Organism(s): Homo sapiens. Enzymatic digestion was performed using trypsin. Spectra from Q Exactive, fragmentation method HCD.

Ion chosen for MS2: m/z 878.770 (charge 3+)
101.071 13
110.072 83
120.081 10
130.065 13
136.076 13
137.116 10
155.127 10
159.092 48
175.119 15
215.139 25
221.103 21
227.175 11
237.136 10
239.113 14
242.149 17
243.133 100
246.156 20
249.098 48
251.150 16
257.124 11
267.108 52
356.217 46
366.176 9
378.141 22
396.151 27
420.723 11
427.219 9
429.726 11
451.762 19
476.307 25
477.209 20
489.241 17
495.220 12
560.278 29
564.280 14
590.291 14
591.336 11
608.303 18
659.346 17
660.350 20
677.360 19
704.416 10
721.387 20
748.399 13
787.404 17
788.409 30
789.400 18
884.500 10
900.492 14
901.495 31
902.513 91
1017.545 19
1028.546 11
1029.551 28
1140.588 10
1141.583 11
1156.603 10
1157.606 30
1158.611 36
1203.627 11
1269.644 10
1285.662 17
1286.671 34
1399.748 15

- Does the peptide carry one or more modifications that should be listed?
  Yes. On the peptide: a heavy SILAC label on K22.

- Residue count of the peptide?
  22 residues in total.

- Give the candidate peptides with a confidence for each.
  EHEVLIHVEDETWDPTLDHLAK[+8.0142]
Estimated confidence: 99%
Next best: none found

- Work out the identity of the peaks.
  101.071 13 n/a
110.072 83 Imm-H
120.081 10 n/a
130.065 13 n/a
136.076 13 n/a
137.116 10 y1-H2O+
155.127 10 y1+
159.092 48 Imm-W
175.119 15 n/a
215.139 25 int(TL)
221.103 21 n/a
227.175 11 int(LI)
237.136 10 int(HV)
239.113 14 a2+
242.149 17 n/a
243.133 100 n/a
246.156 20 n/a
249.098 48 b2-H2O+
251.150 16 int(IH)
257.124 11 n/a
267.108 52 b2+
356.217 46 n/a
366.176 9 int(HEV)
378.141 22 b3-H2O+
396.151 27 b3+
420.723 11 b7-H2O++
427.219 9 int(DPTL)
429.726 11 b7++
451.762 19 y8++
476.307 25 y4+
477.209 20 b4-H2O+
489.241 17 n/a
495.220 12 b4+
560.278 29 n/a
564.280 14 int(PTLDH)
590.291 14 b5-H2O+
591.336 11 y5+
608.303 18 b5+
659.346 17 n/a
660.350 20 n/a
677.360 19 int(PTLDHL)
704.416 10 y6+
721.387 20 b6+
748.399 13 n/a
787.404 17 n/a
788.409 30 n/a
789.400 18 n/a
884.500 10 y8-H2O+
900.492 14 n/a
901.495 31 n/a
902.513 91 y8+
1017.545 19 y9+
1028.546 11 n/a
1029.551 28 n/a
1140.588 10 n/a
1141.583 11 n/a
1156.603 10 n/a
1157.606 30 n/a
1158.611 36 n/a
1203.627 11 y10+
1269.644 10 n/a
1285.662 17 n/a
1286.671 34 y11-H2O+
1399.748 15 n/a

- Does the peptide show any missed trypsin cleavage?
  Missed cleavages: none.